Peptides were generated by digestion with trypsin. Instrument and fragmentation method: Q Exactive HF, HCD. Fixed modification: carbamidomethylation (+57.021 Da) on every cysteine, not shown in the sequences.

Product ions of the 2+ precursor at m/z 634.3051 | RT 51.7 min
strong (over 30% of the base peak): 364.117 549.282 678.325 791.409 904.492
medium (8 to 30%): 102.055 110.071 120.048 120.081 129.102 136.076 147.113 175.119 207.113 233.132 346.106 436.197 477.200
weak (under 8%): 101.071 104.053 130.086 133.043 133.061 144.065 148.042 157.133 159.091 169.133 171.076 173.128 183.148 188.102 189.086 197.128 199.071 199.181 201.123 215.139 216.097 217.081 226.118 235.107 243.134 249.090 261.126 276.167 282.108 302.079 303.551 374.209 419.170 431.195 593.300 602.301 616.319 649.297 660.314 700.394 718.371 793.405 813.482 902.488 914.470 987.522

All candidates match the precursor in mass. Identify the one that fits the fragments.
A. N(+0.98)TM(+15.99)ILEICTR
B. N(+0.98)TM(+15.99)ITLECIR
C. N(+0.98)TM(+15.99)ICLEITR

Choice A, N(+0.98)TM(+15.99)ILEICTR. Matched b and y ions per candidate: 10 for A, 6 for B and 7 for C.

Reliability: 99%
Labelled peaks:
| m/z | ion |
|---|---|
| 791.409 | y6+ |
| 678.325 | y5+ |
| 904.492 | y7+ |
| 364.117 | b3+ |
| 549.282 | y4+ |
| 346.106 | b3-H2O+ |
| 175.119 | y1+ |
| 233.132 | int. M(+15.99)I-CO |
| 436.197 | y3+ |
| 477.200 | b4+ |
| 102.055 | E immonium |
| 276.167 | y2+ |
| 189.086 | a2+ |
| 217.081 | b2+ |
| 249.090 | int. TM(+15.99) |
| 104.053 | M immonium |
| 419.170 | y3-NH3+ |
| 261.126 | int. M(+15.99)I |
| 199.071 | b2-H2O+ |
| 660.314 | y5-H2O+ |
| 215.139 | int. LE-CO |
| 133.043 | C(cam) immonium |
| 243.134 | int. LE |
| 374.209 | int. M(+15.99)IL |